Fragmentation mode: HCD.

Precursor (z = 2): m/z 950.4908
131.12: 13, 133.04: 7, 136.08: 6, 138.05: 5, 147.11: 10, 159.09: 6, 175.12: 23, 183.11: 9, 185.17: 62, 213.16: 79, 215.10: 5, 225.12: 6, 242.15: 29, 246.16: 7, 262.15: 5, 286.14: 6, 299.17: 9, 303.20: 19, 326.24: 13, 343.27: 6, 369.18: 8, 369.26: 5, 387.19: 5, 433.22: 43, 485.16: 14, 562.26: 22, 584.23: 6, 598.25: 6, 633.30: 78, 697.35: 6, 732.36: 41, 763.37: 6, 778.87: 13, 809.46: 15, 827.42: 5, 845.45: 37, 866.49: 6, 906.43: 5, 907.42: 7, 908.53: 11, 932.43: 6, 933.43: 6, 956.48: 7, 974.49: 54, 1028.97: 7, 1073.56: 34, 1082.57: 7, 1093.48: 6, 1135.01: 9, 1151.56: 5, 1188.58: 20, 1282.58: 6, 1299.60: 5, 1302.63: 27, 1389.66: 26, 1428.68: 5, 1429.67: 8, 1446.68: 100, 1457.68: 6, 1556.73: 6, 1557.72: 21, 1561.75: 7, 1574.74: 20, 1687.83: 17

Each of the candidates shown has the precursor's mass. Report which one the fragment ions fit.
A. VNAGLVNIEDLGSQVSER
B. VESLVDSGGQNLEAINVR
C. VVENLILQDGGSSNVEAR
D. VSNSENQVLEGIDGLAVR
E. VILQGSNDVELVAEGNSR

Candidate E, VILQGSNDVELVAEGNSR. The number of matched b and y ions is 1 for A, 1 for B, 2 for C, 1 for D and 18 for E.

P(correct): 99%
Assigned peaks: y1 = 175.12, a2 = 185.17, b2 = 213.16, internal DV = 215.10, internal LQ = 242.15, y2 = 262.15, internal LQG = 299.17, b3 = 326.24, y4 = 433.22, y5 = 562.26, y6 = 633.30, y7 = 732.36, y15-H2O++ = 778.87, b8 = 827.42, y8 = 845.45, y9-H2O = 956.48, y9 = 974.49, y10 = 1073.56, y11 = 1188.58, y12 = 1302.63, y13 = 1389.66, y14-H2O = 1428.68, y14 = 1446.68, y15-H2O = 1556.73, y15-NH3 = 1557.72, y15 = 1574.74, y16 = 1687.83